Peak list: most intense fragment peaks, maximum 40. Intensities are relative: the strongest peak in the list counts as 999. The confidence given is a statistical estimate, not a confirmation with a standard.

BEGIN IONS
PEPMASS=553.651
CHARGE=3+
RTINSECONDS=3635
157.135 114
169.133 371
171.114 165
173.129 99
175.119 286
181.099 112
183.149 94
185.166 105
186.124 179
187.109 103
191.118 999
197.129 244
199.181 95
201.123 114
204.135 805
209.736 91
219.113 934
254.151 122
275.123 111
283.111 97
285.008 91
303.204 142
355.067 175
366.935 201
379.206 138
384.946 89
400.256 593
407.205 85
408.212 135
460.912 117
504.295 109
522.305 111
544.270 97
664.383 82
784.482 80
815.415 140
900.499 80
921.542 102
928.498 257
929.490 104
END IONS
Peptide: FALPTAHHTLGLPVGK
Chance of being right: 90%
Mods: none | Chemical formula: C78H123N21O19 | Monoisotopic mass: 1657.9304 Da | Cleavages seen: 7 of 15 | Protein match: NADH-cytochrome b5 reductase 1 (CYB5R1, Q9UHQ9) | Location: 66-81 | Taxon: Homo sapiens | Residues the ladder does not order: F1-A2, P4-H7, T9-L12, G15-K16
Interpreted peaks:
191.12 → a2
219.11 → b2
204.14 → y2
400.26 → y4
169.13 → PV-28 internal
197.13 → PV internal
186.12 → y2-18
171.11 → LG internal
303.20 → y3
254.15 → PVG internal
275.12 → HH internal
187.11 → y2-17
921.54 → y9
407.21 → PTAH internal
664.38 → y13^2
784.48 → y8

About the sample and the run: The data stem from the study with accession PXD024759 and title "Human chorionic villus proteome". The sample under study is from Homo sapiens. Human chorionic villus samples from elective and missed abortions were used to compare protein solubilization methods for proteomics. Extracts in 2% SDS, 4% SDS or urea-thiourea were processed by 1DE-gel concentration with in-gel digestion or by in-solution digestion. Sample details: material: chorionic villus. Proteins were subjected to digestion with trypsin. Measurements were performed with Q Exactive as the instrument.